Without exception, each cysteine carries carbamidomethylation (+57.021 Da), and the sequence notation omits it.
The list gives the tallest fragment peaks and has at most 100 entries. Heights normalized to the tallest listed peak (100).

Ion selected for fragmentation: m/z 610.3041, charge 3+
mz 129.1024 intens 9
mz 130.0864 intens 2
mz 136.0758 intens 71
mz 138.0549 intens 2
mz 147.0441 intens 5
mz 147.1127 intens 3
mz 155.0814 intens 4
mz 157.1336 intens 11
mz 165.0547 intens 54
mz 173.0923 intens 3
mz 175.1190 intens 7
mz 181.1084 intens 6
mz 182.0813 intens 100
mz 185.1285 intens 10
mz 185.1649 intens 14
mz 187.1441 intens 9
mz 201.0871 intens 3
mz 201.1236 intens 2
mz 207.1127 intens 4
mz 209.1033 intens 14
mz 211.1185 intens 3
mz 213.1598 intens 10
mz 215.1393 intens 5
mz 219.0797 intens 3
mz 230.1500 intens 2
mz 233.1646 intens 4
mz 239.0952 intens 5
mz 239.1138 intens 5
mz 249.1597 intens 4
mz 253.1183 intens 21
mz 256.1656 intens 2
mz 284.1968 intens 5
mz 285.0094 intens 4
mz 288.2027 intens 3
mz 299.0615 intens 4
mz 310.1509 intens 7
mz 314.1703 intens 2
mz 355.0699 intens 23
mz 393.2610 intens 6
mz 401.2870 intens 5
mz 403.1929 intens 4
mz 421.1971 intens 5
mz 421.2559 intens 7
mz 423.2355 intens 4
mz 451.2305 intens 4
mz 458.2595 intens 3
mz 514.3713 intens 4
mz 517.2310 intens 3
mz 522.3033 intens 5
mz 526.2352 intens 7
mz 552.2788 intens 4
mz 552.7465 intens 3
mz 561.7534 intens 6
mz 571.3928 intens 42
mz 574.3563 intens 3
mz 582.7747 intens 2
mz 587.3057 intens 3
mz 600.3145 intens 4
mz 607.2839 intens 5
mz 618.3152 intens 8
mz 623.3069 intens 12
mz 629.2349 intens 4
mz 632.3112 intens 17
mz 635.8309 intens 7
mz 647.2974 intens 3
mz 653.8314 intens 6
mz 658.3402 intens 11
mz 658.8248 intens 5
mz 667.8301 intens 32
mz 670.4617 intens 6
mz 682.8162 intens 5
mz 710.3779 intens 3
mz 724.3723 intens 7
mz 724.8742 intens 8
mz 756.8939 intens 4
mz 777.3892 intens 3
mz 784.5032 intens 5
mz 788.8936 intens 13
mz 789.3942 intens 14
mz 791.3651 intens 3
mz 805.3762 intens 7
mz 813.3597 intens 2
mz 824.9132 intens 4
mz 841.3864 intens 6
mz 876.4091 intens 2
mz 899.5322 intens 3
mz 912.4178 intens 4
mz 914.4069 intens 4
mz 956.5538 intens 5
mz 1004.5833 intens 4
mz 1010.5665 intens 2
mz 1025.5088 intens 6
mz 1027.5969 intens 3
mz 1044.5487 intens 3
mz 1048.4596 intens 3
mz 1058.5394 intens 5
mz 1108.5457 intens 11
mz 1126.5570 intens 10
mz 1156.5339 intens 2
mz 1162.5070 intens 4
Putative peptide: LVAHTGM(ox)DALTHAIEAY (prob. 99%)
Modifications: oxidation on M7
Theoretical neutral mass: 1827.8825 Da
Error: +4.3 ppm
Intensity explained: 57%
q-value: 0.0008
Protein's organism: Tepidimicrobium xylanilyticum
Specificity: one end was not made by the enzyme
Stretches of unproven order: L1-V2, G6-D8
Assignments:
182.0813 → y1
136.0758 → immonium Y
667.8301 → b13²⁺
253.1183 → y2
632.3112 → b12²⁺
789.3942 → b15²⁺+i
209.1033 → int. AH
185.1649 → a2
788.8936 → b15²⁺
623.3069 → b12-H2O²⁺
157.1336 → int. AL-CO
1108.5457 → b11-H2O
213.1598 → b2
185.1285 → int. AL
1126.5570 → b11
187.1441 → int. LT-CO
724.8742 → b14²⁺+i
724.3723 → b14²⁺
310.1509 → int. AHT
421.2559 → b4
181.1084 → int. AH-CO
393.2610 → a4
841.3864 → b8
1025.5088 → b10
239.1138 → int. HT
421.1971 → b8²⁺
522.3033 → b5
215.1393 → int. LT
284.1968 → b3
658.8248 → b13-H2O²⁺
912.4178 → b9
451.2305 → int. HAIE
423.2355 → int. ALTH
777.3892 → b8-CH4SO
211.1185 → int. HT-CO
173.0923 → int. EA-CO
201.0871 → int. EA
314.1703 → int. AIE

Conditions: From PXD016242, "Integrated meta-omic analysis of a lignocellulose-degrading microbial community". Sample details: organism: SEM1b microbial consortium (Ruminiclostridium thermocellum, Coprothermobacter proteolyticus, Methanothermobacter thermautotrophicus and others); material: cells from culture; medium: spruce cellulose medium; time: 38 h. Digestion of the proteins employed trypsin. Spectra were acquired by HCD fragmentation; the instrument was Q Exactive.